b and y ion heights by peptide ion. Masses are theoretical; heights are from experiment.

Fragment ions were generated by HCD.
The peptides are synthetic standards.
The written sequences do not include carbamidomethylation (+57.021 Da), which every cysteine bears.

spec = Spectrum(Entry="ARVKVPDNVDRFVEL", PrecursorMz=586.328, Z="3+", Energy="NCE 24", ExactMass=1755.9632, mz=[132.102, 383.732, 554.377, 602.304, 748.920, 813.442], intensity=[333, 666, 333, 333, 999, 999], ion=["y1", "b7 2+", "b5", "y10 2+", "b13 2+", "b14 2+"])

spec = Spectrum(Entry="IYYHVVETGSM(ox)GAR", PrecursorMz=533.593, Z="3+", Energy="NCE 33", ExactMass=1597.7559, mz=[175.119, 225.610, 246.156, 269.126, 277.155, 297.637, 303.178, 338.676, 348.161, 388.211, 450.213, 452.732, 503.256, 537.245, 577.277, 580.280, 594.266, 661.812, 676.345, 695.314, 743.343, 775.414, 824.357, 904.456, 923.425, 1005.504, 1022.494, 1062.526, 1149.557, 1159.552], intensity=[380, 120, 60, 240, 300, 120, 969, 180, 220, 40, 589, 70, 60, 519, 579, 509, 999, 210, 799, 639, 310, 400, 460, 290, 519, 80, 350, 50, 30, 30], ion=["y1", "y4 2+", "y2", "y5 2+", "b2", "y6 2+", "y3", "b5 2+", "y7 2+", "b6 2+", "y4", "b7 2+", "b8 2+", "y5", "b4", "y11 2+", "y6", "y12 2+", "b5", "y7", "y13 2+", "b6", "y8", "b7", "y9", "b8", "y10", "b9", "b10", "y11"])

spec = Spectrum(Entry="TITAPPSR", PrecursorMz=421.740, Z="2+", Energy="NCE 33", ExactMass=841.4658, mz=[175.119, 215.139, 228.632, 262.151, 316.187, 359.204, 371.216, 456.257, 484.277, 527.294, 581.329, 741.425], intensity=[609, 100, 210, 999, 30, 130, 80, 839, 20, 829, 30, 80], ion=["y1", "b2", "y4 2+", "y2", "b3", "y3", "y7 2+", "y4", "b5", "y5", "b6", "y7"])

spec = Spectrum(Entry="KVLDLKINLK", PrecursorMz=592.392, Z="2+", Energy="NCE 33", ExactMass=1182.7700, mz=[147.113, 228.171, 260.197, 341.255, 364.755, 374.240, 422.269, 456.282, 462.797, 478.811, 487.324, 528.345, 569.366, 615.419, 728.503, 843.530, 924.588, 956.614, 1037.672, 1055.682], intensity=[339, 136, 136, 68, 51, 169, 51, 102, 34, 203, 237, 119, 102, 152, 288, 373, 51, 999, 68, 322], ion=["y1", "b2", "y2", "b3", "y6 2+", "y3", "y7 2+", "b4", "b8 2+", "y8 2+", "y4", "y9 2+", "b5", "y5", "y6", "y7", "b8", "y8", "b9", "y9"])

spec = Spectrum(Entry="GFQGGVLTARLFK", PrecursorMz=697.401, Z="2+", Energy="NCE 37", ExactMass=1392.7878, mz=[147.113, 205.097, 294.181, 333.156, 407.265, 424.771, 447.199, 531.327, 563.366, 595.356, 634.404, 735.451, 848.535, 947.604, 987.537, 1004.625, 1061.647, 1100.621, 1189.705, 1247.690], intensity=[130, 220, 90, 80, 40, 40, 30, 30, 70, 30, 170, 490, 659, 150, 50, 320, 999, 20, 130, 10], ion=["y1", "b2", "y2", "b3", "y3", "y7 2+", "b5", "y10 2+", "y4", "y11 2+", "y5", "y6", "y7", "y8", "b10", "y9", "y10", "b11", "y11", "b12"])

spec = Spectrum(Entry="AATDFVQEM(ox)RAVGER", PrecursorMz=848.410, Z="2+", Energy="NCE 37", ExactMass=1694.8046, mz=[143.081, 175.119, 244.129, 304.162, 359.156, 361.183, 417.716, 506.225, 531.289, 605.293, 669.335, 733.352], intensity=[353, 999, 118, 59, 353, 294, 59, 294, 294, 59, 235, 118], ion=["b2", "y1", "b3", "y2", "b4", "y3", "y7 2+", "b5", "y5", "b6", "y11 2+", "b7"])

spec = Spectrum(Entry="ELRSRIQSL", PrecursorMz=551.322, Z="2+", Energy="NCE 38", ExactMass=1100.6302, mz=[132.102, 219.134, 243.134, 321.688, 378.230, 399.235, 430.259, 442.259, 485.775, 486.267, 486.801, 616.378, 703.410, 755.452], intensity=[280, 390, 60, 190, 60, 80, 539, 220, 410, 340, 999, 60, 360, 80], ion=["y1", "y2", "b2", "b5 2+", "b6 2+", "b3", "y7 2+", "b7 2+", "b8 2+", "b4", "y8 2+", "y5", "y6", "b6"])

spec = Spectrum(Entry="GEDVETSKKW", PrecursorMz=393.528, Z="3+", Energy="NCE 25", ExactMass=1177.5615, mz=[187.071, 205.097, 302.098, 325.187, 333.192, 389.708, 439.243, 461.287, 487.743, 496.756, 548.319, 561.277, 649.367, 778.409], intensity=[260, 60, 30, 70, 50, 210, 210, 20, 90, 999, 50, 20, 130, 170], ion=["b2", "y1", "b3", "y5 2+", "y2", "y6 2+", "y7 2+", "y3", "b9 2+", "y8 2+", "y4", "y9 2+", "y5", "y6"])